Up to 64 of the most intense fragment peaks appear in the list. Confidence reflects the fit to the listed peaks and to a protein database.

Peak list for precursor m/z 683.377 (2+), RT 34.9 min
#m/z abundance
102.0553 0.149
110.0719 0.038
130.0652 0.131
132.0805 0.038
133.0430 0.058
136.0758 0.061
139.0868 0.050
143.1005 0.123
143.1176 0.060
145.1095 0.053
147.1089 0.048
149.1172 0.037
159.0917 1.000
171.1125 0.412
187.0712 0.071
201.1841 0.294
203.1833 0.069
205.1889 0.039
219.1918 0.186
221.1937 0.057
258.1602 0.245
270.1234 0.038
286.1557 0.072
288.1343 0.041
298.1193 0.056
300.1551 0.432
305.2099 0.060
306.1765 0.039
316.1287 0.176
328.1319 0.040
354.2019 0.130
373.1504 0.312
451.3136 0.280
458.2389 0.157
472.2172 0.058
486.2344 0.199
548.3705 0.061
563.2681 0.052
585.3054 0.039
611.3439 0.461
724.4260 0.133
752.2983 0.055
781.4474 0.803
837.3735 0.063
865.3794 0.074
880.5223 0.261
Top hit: LGEWVGLC[Carbamidomethyl]K[iTRAQ8plex], probability 0.99
Modified residues: carbamidomethylation on C8 and an iTRAQ 8-plex tag on K9 | Monoisotopic mass: 1364.7429 Da | Explained intensity: 76% | Bond coverage: 7 of 8 | Measured neutral mass: 1364.739 Da | Residues whose order the peaks leave open: L1-G2
Fragment annotation: E immonium (102.06); C(cam) immonium (133.04); a2 (143.12); W immonium (159.09); b2 (171.11); internal GE (187.07); internal WV-CO (258.16); internal WV (286.16); internal EW-CO (288.13); internal EW-H2O (298.12); b3 (300.16); whole tag (305.21); internal EW (316.13); internal GEW (373.15); y1 (451.31); a4 (458.24); internal GEWV (472.22); b4 (486.23); b5 (585.31); y2 (611.34); y3 (724.43); y4 (781.45); y5 (880.52)

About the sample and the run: Proteolysis: trypsin. MS instrument: Q Exactive.